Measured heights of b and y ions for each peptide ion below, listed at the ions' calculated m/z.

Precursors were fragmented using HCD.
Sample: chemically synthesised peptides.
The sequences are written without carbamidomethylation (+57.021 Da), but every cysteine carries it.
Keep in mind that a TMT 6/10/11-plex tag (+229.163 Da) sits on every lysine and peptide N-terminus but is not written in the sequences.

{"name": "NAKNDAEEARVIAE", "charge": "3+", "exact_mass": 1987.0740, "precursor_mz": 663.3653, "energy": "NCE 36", "peakList": [[148.060, 6, "y1"], [219.098, 11, "y2"], [344.213, 12, "b1"], [386.758, 9, "b3(2+)"], [415.250, 5, "b2"], [443.779, 6, "b4(2+)"], [501.293, 100, "b5(2+)"], [536.811, 15, "b6(2+)"], [587.351, 8, "y5"], [601.333, 26, "b7(2+)"], [658.388, 37, "y6"], [665.854, 39, "b8(2+)"], [701.372, 9, "b9(2+)"], [787.431, 13, "y7"], [822.941, 6, "y13(2+)"], [828.957, 1, "b11(2+)"], [916.473, 72, "y8"], [987.511, 35, "y9"], [1102.537, 3, "y10"], [1216.580, 4, "y11"]]}

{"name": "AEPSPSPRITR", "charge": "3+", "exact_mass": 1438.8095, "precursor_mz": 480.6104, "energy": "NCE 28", "peakList": [[175.119, 9, "y1"], [301.207, 3, "b1"], [321.706, 4, "y5(2+)"], [389.251, 2, "y3"], [413.748, 6, "y7(2+)"], [430.250, 48, "b2"], [505.791, 100, "y9(2+)"], [526.290, 3, "b8(2+)"], [570.312, 2, "y10(2+)"], [614.335, 13, "b4"], [633.356, 7, "b10(2+)"], [798.419, 2, "b6"]]}

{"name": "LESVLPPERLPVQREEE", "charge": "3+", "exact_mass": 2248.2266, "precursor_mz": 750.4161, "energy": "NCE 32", "peakList": [[148.060, 7, "y1"], [277.103, 2, "y2"], [343.254, 23, "b1"], [443.717, 7, "y7(2+)"], [472.297, 25, "b2"], [500.259, 2, "y8(2+)"], [559.329, 28, "b3"], [562.247, 5, "y4"], [578.309, 48, "y9(2+)"], [625.869, 50, "b9(2+)"], [642.831, 1, "y10(2+)"], [658.397, 98, "b4"], [682.411, 14, "b10(2+)"], [690.305, 4, "y5"], [691.357, 5, "y11(2+)"], [730.937, 2, "b11(2+)"], [739.884, 40, "y12(2+)"], [771.481, 100, "b5"], [780.472, 14, "b12(2+)"], [789.374, 2, "y6"], [796.426, 14, "y13(2+)"], [844.501, 13, "b13(2+)"], [845.960, 7, "y14(2+)"], [886.427, 36, "y7"], [889.476, 36, "y15(2+)"], [953.997, 31, "y16(2+)"], [999.511, 16, "y8"], [1094.630, 4, "b8"], [1478.760, 2, "y12"]]}

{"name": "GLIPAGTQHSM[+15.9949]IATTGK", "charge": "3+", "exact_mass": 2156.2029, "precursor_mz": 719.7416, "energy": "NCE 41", "peakList": [[287.192, 9, "b1"], [376.276, 16, "y1"], [400.276, 49, "b2"], [433.297, 30, "y2"], [513.360, 100, "b3"], [534.345, 29, "y3"], [552.822, 10, "b9(2+)"], [595.824, 2, "y9(2+)"], [596.338, 23, "b10(2+)"], [635.393, 34, "y4"], [669.856, 6, "b11(2+)"], [681.450, 13, "b5"], [706.430, 50, "y5"], [738.471, 17, "b6"], [819.514, 21, "y6"], [839.519, 20, "b7"], [966.549, 2, "y7"], [967.577, 35, "b8"], [1053.581, 2, "y8"]]}

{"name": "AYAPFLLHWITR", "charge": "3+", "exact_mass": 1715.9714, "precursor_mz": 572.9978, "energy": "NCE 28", "peakList": [[175.119, 13, "y1"], [276.167, 9, "y2"], [301.207, 3, "b1"], [356.698, 84, "y5(2+)"], [389.251, 25, "y3"], [413.240, 27, "y6(2+)"], [464.271, 8, "b2"], [469.782, 11, "y7(2+)"], [535.308, 56, "b3"], [571.832, 42, "b8(2+)"], [575.330, 100, "y4"], [591.843, 12, "y9(2+)"], [627.361, 3, "y10(2+)"], [664.871, 14, "b9(2+)"], [712.389, 92, "y5"], [721.413, 7, "b10(2+)"], [771.937, 6, "b11(2+)"], [779.429, 75, "b5"], [825.473, 42, "y6"], [892.513, 56, "b6"], [938.557, 14, "y7"], [1005.597, 49, "b7"], [1085.625, 5, "y8"]]}

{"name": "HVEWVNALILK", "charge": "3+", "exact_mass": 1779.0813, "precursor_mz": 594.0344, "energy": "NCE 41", "peakList": [[233.652, 2, "b2(2+)"], [298.174, 16, "b3(2+)"], [367.229, 36, "b1"], [376.276, 71, "y1"], [391.213, 50, "b4(2+)"], [440.748, 21, "b5(2+)"], [466.298, 27, "b2"], [489.360, 100, "y2"], [497.769, 25, "b6(2+)"], [533.288, 22, "b7(2+)"], [595.340, 100, "b3"], [602.444, 53, "y3"], [715.528, 15, "y4"], [781.419, 45, "b4"], [786.565, 5, "y5"], [880.488, 16, "b5"], [900.608, 4, "y6"], [994.531, 11, "b6"], [1065.568, 7, "b7"], [1178.652, 1, "b8"]]}